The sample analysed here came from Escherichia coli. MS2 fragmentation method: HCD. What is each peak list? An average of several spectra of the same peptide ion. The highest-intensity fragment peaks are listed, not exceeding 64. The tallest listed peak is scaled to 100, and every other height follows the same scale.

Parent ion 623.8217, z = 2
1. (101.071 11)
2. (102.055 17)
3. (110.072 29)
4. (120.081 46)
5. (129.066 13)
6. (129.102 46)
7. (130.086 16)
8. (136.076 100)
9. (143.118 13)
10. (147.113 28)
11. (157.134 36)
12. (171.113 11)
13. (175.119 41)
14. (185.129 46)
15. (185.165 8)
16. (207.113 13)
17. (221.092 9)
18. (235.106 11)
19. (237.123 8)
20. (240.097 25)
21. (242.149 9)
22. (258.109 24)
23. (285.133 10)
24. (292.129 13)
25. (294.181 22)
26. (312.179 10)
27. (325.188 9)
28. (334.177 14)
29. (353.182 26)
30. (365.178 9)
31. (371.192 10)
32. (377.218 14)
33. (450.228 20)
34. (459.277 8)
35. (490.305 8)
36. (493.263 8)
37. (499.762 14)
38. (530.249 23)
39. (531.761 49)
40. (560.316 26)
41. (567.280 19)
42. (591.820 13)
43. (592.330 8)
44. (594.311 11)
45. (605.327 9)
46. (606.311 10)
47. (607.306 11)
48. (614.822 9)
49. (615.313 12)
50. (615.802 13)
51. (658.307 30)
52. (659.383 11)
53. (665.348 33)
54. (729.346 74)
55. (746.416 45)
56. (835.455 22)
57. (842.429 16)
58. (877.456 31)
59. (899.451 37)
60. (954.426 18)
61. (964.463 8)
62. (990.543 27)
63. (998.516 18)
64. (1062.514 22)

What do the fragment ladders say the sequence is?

A precursor at m/z 623.8217 with charge 2+ means a neutral mass of 1245.629 Da.

Start at 19.018 (water plus a proton) and follow the y series from the C-terminus:
y1 175.119: +156.101 = R
y2 312.179: +137.060 = H
y4 530.249: +218.070 = a gap consistent with A + M(+15.99), or M + S
y5 658.307: +128.058 = Q
y6 729.346: +71.039 = A
y7 842.429: +113.083 = L/I
y8 899.451: +57.022 = G
y9 1062.514: +163.063 = Y
Interval from the last y ion to the full peptide (MH+): 184.12 = a gap consistent with A + L/I

These singly charged ions give only part of the sequence: [184.12 Da]YGLAQ[218.070 Da]HR. Any L could be I.

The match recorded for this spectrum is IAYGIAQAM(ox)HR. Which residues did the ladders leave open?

- IA: calculated 184.121, observed 184.12
- AM(ox): calculated 218.073, observed 218.070
Total: 1245.629 Da calculated, 1245.629 Da from the precursor.

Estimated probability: 99%
Annotated peaks:
Q immonium	101.071
H immonium	110.072
Y immonium	136.076
int. GI-CO	143.118
a2	157.134
int. GI	171.113
y1	175.119
b2	185.129
int. AY-CO	207.113
int. YG	221.092
int. AY	235.106
int. GIA	242.149
int. AYG	292.129
y2	312.179
int. YGI	334.177
y6^2+	365.178
y8^2+	450.228
y9-CH4SO^2+	499.762
y4	530.249
y9^2+	531.761
y10^2+	567.280
precursor-CH4SO^2+	591.820
precursor-CH4SO^2+ 13C	592.330
y5-CH4SO	594.311
precursor-H2O^2+	614.822
precursor-NH3^2+	615.313
y5	658.307
y6-CH4SO	665.348
y6	729.346
y8-CH4SO	835.455
y7	842.429
y8	899.451
y9-CH4SO	998.516
y9	1062.514